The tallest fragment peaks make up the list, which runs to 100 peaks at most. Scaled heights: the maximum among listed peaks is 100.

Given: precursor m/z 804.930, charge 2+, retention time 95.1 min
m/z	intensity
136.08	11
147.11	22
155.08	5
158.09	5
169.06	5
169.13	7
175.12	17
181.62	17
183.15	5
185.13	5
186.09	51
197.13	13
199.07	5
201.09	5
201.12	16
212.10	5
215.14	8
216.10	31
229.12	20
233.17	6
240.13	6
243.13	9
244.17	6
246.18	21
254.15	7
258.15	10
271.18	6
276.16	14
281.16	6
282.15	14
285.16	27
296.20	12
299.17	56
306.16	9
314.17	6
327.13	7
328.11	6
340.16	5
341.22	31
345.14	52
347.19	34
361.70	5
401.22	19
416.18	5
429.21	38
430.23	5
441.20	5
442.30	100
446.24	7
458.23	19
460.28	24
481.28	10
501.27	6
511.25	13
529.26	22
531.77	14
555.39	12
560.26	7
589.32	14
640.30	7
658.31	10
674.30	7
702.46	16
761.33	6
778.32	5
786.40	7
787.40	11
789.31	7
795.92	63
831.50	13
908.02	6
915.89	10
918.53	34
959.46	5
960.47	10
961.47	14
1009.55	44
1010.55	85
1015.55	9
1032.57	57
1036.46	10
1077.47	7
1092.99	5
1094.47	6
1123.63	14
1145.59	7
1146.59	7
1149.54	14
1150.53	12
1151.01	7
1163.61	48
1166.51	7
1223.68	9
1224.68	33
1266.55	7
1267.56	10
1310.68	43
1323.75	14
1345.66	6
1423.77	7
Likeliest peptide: QGLFMNSEFLPVVK (almost certain)
Modifications: none | Molecular formula: C75H117N17O20S | Bonds covered: 11 of 13 | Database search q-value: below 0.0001 | Measured neutral mass: 1607.845 Da
Peak assignments: {"y1": 147.11, "y2": 246.18, "y4": 442.30, "y5": 555.39, "y6": 702.46, "y7": 831.50, "y8": 918.53, "y9": 1032.57, "y10": 1163.61, "y11": 1310.68, "y12": 1423.77, "b2": 186.09, "b3": 299.17, "b4": 446.24, "y9-17": 1015.55, "y10-17": 1146.59, "b2-17": 169.06, "b3-18": 281.16, "b3-17": 282.15, "b4-17": 429.21, "b5-17": 560.26, "b6-17": 674.30, "b7-17": 761.33, "b9-18": 1036.46, "b10-18": 1149.54, "b10-17": 1150.53, "b12-18": 1345.66, "a2": 158.09, "a3": 271.18, "precursor-18^2": 795.92, "int PV-28": 169.13, "int PV": 197.13, "int PVV": 296.20}

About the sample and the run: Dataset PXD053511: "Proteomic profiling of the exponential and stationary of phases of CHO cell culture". Sample from Cricetulus griseus. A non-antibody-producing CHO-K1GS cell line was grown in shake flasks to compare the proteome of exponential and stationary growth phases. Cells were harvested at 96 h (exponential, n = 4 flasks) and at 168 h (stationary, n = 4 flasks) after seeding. Sample conditions: strain: CHO-K1GS (non-antibody producing); material: cell pellet; medium: CD FortiCHO with 4 mM L-glutamine; treatment: cycloheximide before harvest; dose: 100 µg/ml for 5 min; time: 96 h (exponential phase). Enzymatic digestion was performed using trypsin. Run on Orbitrap Eclipse, fragmented with HCD.